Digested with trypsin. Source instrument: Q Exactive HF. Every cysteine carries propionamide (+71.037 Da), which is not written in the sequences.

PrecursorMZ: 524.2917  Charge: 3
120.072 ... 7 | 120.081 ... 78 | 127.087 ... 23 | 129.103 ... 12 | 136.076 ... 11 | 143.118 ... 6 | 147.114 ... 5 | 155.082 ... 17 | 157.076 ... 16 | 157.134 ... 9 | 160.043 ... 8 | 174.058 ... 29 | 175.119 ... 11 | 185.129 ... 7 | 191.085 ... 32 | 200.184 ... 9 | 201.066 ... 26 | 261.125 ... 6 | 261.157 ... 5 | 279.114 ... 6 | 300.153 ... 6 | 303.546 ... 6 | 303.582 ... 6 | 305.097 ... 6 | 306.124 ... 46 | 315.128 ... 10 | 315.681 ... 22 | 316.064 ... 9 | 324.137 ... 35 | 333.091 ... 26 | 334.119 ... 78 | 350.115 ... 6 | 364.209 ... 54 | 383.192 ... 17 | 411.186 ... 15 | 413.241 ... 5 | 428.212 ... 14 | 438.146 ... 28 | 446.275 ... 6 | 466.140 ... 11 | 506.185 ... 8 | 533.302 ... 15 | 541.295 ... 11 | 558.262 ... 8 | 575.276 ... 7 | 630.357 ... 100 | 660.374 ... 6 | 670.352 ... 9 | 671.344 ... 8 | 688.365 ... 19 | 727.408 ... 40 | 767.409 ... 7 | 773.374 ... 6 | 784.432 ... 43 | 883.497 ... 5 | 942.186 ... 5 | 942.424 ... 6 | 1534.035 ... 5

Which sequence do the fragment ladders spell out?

Neutral precursor mass: 1569.853 Da, from m/z 524.2917 at charge 3+.

y series, read from the C-terminus, beginning at water plus a proton (19.018):
y1 175.119: +156.101 = R
y 446.275: +271.156 = a stretch that the mass alone does not identify
y 533.302: +87.027 = S
y 630.357: +97.055 = P
y 727.408: +97.051 = P
y 784.432: +57.024 = G
y 883.497: +99.065 = V
Gap between the last y ion and the whole peptide (MH+): 687.36 = a stretch that the mass alone does not identify

b series, reading in from the N-terminus, initial value a proton (1.007):
b 315.128: +314.121 = a gap, perhaps Q + W
b 428.212: +113.084 = L/I
b 541.295: +113.083 = L/I
b 688.365: +147.070 = F

These singly charged ions give only part of the sequence: [314.121 Da]LLFVGPPS[271.156 Da]R. L stands for leucine or isoleucine, which have the same mass.

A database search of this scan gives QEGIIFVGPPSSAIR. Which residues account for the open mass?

314.121: QEG, 314.123 by calculation
271.156: SAI, 271.153 by calculation
Peptide mass: 1569.851 Da (calculated).

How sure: confident, 99%
Identified fragments: {"y1 +R": 175.12, "y4 +SAI": 446.28, "y5 +S": 533.30, "y6 +P": 630.36, "y6^2": 315.68, "y7 +P": 727.41, "y7^2": 364.21, "y8 +G": 784.43, "y9 +V": 883.50, "b3 +QEG": 315.13, "b4 +I": 428.21, "b5 +I": 541.30, "b6 +F": 688.37, "y8-NH3": 767.41, "b4-NH3": 411.19, "b6-H2O": 670.35, "b6-NH3": 671.34, "a6": 660.37, "GP-CO internal": 127.09, "GP internal": 155.08, "AI-CO internal": 157.13, "AI internal": 185.13, "IF internal": 261.16, "EGI internal": 300.15, "EGII internal": 413.24, "Imm-F": 120.08}